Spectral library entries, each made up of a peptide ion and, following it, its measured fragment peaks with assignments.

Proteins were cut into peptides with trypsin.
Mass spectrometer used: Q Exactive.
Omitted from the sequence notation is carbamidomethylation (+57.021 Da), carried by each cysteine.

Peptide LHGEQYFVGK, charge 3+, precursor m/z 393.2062
101.070[56] = Imm-Q
103.055[48]
110.072[313] = Imm-H
119.050[78]
120.081[999] = Imm-F
129.066[42]
129.103[501] = y1-18
130.087[196] = y1-17
136.076[925] = Imm-Y
147.113[293] = y1
150.027[384]
166.062[106]
175.120[51]
178.135[39]
186.124[161] = y2-18
187.109[47] = y2-17
195.089[68] = int(HG)
203.104[60]
204.135[727] = y2
219.150[137]
223.156[96] = a2
234.124[138]
251.151[465] = b2
261.124[48]
283.145[69]
297.040[721]
303.204[278] = y3
308.173[119] = b3
324.130[49] = int(HGE)
333.061[67]
369.193[39]
419.206[69] = b4-18
437.218[101] = b4
450.272[132] = y4
452.192[53] = int(HGEQ)
454.242[98]
565.276[101] = b5
629.255[37]
665.303[105]
683.316[64]
Estimated probability: 0.99

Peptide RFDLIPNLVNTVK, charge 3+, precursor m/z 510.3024
112.087[21] = Imm-R-17
120.081[38] = Imm-F
129.103[54] = y1-18
130.087[55] = y1-17
147.113[101] = y1
167.083[34]
184.109[30] = int(PN-28)
198.088[17] = int(NT-18)
200.141[17]
212.104[244] = int(PN)
216.099[30] = int(NT)
246.182[22] = y2
259.158[19]
280.165[22]
297.156[27] = int(VNT-18)
315.167[47] = int(VNT)
321.207[17]
325.188[169] = int(IPN)
347.222[65] = y3
379.234[54]
402.177[63] = b3-17
410.240[18]
419.205[999] = b3
424.256[23] = int(PNLV)
443.264[26] = y4-18
461.277[85] = y4
504.296[53] = prec-18^3
515.262[22] = b4-17
532.291[699] = b4
560.340[117] = y5
617.380[243] = a5
621.338[25]
645.375[267] = b5
673.422[68] = y6
773.740[16]
787.466[98] = y7
857.478[22]
867.494[19] = y8-17
884.513[98] = y8
1342.935[19]
Estimated probability: 0.99